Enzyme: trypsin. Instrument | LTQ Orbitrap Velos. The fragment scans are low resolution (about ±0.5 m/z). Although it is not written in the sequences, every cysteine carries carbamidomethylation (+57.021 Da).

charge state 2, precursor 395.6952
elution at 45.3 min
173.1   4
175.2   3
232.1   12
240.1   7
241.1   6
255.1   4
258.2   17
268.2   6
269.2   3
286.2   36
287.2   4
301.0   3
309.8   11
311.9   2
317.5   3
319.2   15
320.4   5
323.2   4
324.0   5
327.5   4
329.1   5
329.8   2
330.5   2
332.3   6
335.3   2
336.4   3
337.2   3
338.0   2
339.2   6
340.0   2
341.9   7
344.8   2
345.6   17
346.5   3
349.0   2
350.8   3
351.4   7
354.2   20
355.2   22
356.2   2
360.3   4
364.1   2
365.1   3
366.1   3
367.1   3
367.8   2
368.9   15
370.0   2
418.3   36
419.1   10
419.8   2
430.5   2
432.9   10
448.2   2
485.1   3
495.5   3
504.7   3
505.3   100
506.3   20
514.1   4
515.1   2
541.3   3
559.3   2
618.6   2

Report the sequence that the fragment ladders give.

The precursor ion (m/z 395.6952, charge 2+) has a neutral mass of 789.376 Da.

For the y series, read from the C-terminus and start from water plus a proton (19.018):
y1 175.2: +156.2 = R
y2 232.1: +56.9 = G
y3 418.3: +186.2 = W
y4 505.3: +87.0 = S
Last y -> MH+ (whole peptide): 285.1 = a gap that could be E + R, or V + W

b-ion ladder, read starting at the N-terminus, from a single proton (1.007):
b2 173.1: +172.1 = a gap that could be A + T, or D + G
b3 286.2: +113.1 = L/I
b5 559.3: +273.1 = a gap that could be C(+57.02) + L/I, or S + W
From the final b ion to the whole peptide (MH+ minus water): 213.1 = a gap that could be G + R, or N + V

Combined: <172.1>LSWGR. These steps give only the mass of each gap. L stands for leucine or isoleucine, which have the same mass.

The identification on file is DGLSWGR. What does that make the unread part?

DG weighs 172.048, for the gap of 172.1.
The whole peptide comes to 789.377 Da, against 789.376 measured.

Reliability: almost certain, 99%
What each peak is: b2 173.1, y1 175.2, y2 232.1, a3 258.2, b3-H2O 268.2, b3 286.2, y5^2 309.8, b4-H2O 355.2, b4-H2O iso1 356.2, y3 418.3, y3 iso1 419.1, y4 505.3, y4 iso1 506.3, b5-H2O 541.3, b5 559.3